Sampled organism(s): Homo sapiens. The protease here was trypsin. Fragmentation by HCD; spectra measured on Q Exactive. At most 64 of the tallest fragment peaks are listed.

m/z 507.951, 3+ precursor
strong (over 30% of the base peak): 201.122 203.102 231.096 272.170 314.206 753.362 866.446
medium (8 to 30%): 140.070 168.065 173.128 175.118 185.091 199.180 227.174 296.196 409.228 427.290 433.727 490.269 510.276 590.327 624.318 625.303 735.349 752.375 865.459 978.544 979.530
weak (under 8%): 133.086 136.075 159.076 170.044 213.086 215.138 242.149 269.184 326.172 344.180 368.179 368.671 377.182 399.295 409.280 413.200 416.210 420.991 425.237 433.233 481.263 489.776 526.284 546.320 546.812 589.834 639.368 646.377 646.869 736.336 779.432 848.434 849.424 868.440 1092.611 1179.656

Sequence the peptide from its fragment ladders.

The 3+ precursor ion, m/z 507.951, has neutral mass 1520.831 Da.

y series | from C-terminus | start H2O + H+ (19.018):
y1 175.118: +156.100 = R
y2 272.170: +97.052 = P
y3 409.228: +137.058 = H
y4 510.276: +101.048 = T
y5 624.318: +114.042 = N
y6 752.375: +128.057 = Q
y7 865.459: +113.084 = L/I
y8 978.544: +113.085 = L/I
From the last y ion to the whole peptide (MH+): 543.29 = an open gap

The b series is read from the N-terminus and starts from a proton (1.007):
b2 231.096: +230.089 = possibly E + T (order not shown)
b3 344.180: +113.084 = L/I

b 344.180 plus y 978.544 differs from the neutral mass plus two protons by 200.12 = possibly L/I + S, or T + V (order not shown)

So far the sequence reads [230.089]L[200.12]LLQNTHPR, with masses in place of the unread parts. L = Leu or Ile.

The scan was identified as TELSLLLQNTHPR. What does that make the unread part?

230.089: TE, 230.090 by calculation
200.12: SL, 200.116 by calculation
Its calculated mass is 1520.831 Da, and the precursor gives 1520.831.

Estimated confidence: 0.99
Identified fragments: y1 = 175.118; y2 = 272.170; y3 = 409.228; y4 = 510.276; y5 = 624.318; y6 = 752.375; y7 = 865.459; y7++ = 433.233; y8 = 978.544; y8++ = 489.776; y9++ = 546.320; y10++ = 589.834; y11++ = 646.377; b2 = 231.096; b3 = 344.180; y6-NH3 = 735.349; y6-NH3++ = 368.179; y7-NH3 = 848.434; y8-NH3++ = 481.263; b2-H2O = 213.086; b3-H2O = 326.172; b4-H2O = 413.200; b5-H2O = 526.284; b6-H2O = 639.368; a2 = 203.102; LS-CO internal = 173.128; LL-CO internal = 199.180; LS internal = 201.122; LL internal = 227.174; LQ internal = 242.149; LSL-H2O internal = 296.196; LSL internal = 314.206; LSLL internal = 427.290